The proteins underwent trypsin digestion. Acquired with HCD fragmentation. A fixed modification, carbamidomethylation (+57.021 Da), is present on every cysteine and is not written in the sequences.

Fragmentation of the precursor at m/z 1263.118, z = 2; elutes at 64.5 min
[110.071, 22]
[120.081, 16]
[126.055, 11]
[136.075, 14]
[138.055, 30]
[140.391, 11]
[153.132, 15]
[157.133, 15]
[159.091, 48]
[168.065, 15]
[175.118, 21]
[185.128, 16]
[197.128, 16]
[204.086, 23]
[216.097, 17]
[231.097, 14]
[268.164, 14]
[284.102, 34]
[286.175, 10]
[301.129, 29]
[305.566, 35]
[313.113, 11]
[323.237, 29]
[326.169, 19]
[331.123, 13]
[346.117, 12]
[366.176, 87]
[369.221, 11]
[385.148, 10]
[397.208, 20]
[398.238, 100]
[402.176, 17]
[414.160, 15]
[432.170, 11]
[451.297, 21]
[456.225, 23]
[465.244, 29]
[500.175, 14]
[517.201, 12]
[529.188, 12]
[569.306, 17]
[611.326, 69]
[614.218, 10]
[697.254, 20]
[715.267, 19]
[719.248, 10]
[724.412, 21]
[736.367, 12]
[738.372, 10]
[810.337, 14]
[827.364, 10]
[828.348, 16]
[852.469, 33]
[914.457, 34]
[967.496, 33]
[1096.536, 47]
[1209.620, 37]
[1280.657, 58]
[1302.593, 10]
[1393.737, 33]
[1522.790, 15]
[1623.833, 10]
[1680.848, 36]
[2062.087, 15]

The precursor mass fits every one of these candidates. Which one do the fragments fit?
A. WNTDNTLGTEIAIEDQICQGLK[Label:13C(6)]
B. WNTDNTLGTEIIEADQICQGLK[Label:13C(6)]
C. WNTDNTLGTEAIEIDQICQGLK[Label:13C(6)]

Answer: A

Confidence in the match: almost certain, 99%
Peak identities: 153.13 (y1), 323.24 (y3), 451.30 (y4), 611.33 (y5), 724.41 (y6), 852.47 (y7), 967.50 (y8), 1096.54 (y9), 1209.62 (y10), 1280.66 (y11), 1393.74 (y12), 1522.79 (y13), 1623.83 (y14), 1680.85 (y15), 301.13 (b2), 402.18 (b3), 517.20 (b4), 284.10 (b2-NH3), 385.15 (b3-NH3), 500.18 (b4-NH3), 614.22 (b5-NH3), 715.27 (b6-NH3), 827.36 (b7-H2O), 828.35 (b7-NH3), 157.13 (internal IA-CO), 185.13 (internal IA), 216.10 (internal NT), 231.10 (internal TE), 313.11 (internal NTD-H2O), 331.12 (internal NTD), 346.12 (internal CQG), 432.17 (internal TDNT), 159.09 (immonium W)